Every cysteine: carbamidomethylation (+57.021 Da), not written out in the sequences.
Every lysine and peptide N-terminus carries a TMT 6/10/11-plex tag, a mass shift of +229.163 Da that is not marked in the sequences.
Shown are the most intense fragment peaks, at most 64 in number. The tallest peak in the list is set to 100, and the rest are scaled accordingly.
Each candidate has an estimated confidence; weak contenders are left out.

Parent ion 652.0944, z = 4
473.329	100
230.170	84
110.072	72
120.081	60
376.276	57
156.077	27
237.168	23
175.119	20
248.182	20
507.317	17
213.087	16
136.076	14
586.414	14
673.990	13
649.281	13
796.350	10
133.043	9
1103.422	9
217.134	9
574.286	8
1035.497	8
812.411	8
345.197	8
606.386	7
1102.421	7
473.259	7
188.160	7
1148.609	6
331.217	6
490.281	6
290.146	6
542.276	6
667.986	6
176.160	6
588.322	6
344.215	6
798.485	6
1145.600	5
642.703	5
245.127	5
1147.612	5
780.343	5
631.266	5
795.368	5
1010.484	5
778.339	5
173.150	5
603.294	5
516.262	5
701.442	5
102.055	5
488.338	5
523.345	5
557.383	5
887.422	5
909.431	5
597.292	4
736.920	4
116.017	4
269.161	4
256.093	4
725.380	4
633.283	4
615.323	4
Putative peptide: no reliable match

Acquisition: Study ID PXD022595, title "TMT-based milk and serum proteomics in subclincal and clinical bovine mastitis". The sample material stems from Bos taurus. Sample conditions: material: serum. Enzymatic digestion was performed using trypsin. The experiment used Q Exactive as its mass spectrometer.